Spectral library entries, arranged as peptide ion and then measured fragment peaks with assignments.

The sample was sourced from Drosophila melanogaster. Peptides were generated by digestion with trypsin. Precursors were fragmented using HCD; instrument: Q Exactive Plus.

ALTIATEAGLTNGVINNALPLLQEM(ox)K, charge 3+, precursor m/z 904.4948
	(187.144, 0.053)
	(197.129, 0.046)
	(199.181, 0.044)
	(201.087, 0.057)
	(201.124, 0.070)
	(211.145, 0.077)
	(215.139, 0.084)
	(217.134, 0.052)
	(219.113, 0.110)
	(226.119, 0.068)
	(228.134, 0.060)
	(229.094, 0.061)
	(242.151, 0.064) internal AGL
	(245.129, 0.057)
	(247.108, 0.078)
	(268.166, 0.145) b3-H2O
	(272.172, 0.119)
	(283.111, 0.285)
	(285.106, 0.134)
	(286.176, 0.146) b3
	(294.148, 0.055) y2
	(294.182, 0.065)
	(300.131, 0.068) internal NNA
	(311.106, 0.253)
	(313.102, 0.098)
	(339.203, 0.056)
	(357.214, 0.067)
	(360.192, 0.079)
	(381.250, 0.094) b4-H2O
	(391.234, 0.469)
	(399.261, 0.044) b4
	(413.215, 0.061) internal INNA
	(423.191, 0.045) y3
	(424.191, 0.200)
	(427.190, 0.079)
	(437.739, 0.117) y7++
	(452.287, 0.115) b5-H2O
	(470.298, 0.046) b5
	(490.304, 0.123)
	(491.306, 0.150)
	(539.218, 0.051)
	(540.222, 0.058)
	(541.218, 0.080)
	(551.250, 0.095) y4
	(553.334, 0.069) b6-H2O
	(569.297, 0.056)
	(590.315, 0.053)
	(606.332, 0.044)
	(664.328, 0.083) y5
	(682.380, 0.102) b7-H2O
	(692.364, 0.097)
	(693.365, 0.137)
	(753.415, 0.101) b8-H2O
	(771.427, 0.051) b8
	(802.406, 0.087)
	(805.449, 0.083)
	(806.448, 0.146)
	(807.453, 0.156)
	(810.477, 0.240) y7-CH4SO
	(828.448, 0.054) b9
	(856.458, 0.052) y7-H2O
	(870.957, 0.054)
	(871.965, 0.113)
	(874.471, 1.000) y7
	(894.953, 0.049)
	(918.529, 0.045)
	(919.534, 0.115)
	(920.537, 0.142)
	(923.539, 0.047)
	(937.476, 0.048)
	(954.502, 0.104)
	(987.558, 0.189) y8
	(1001.474, 0.052)
	(1025.542, 0.050)
	(1058.598, 0.093) y9
	(1065.601, 0.066)
	(1066.613, 0.161)
	(1067.605, 0.265)
	(1077.544, 0.054)
	(1172.636, 0.094) y10
	(1179.639, 0.058)
	(1194.658, 0.078)
	(1195.665, 0.178)
	(1205.610, 0.053)
	(1213.654, 0.060) b13
	(1234.626, 0.054)
	(1255.632, 0.068)
	(1265.703, 0.081)
	(1266.699, 0.130)
	(1269.651, 0.054) y11-NH3
	(1286.680, 0.150) y11
	(1380.723, 0.130)
	(1381.728, 0.300)
	(1382.731, 0.377) y12-NH3
	(1399.771, 0.094) y12
	(1493.802, 0.049)
	(1494.811, 0.191)
	(1495.820, 0.198)
	(1496.818, 0.252)
	(1669.869, 0.049)
Match confidence: secure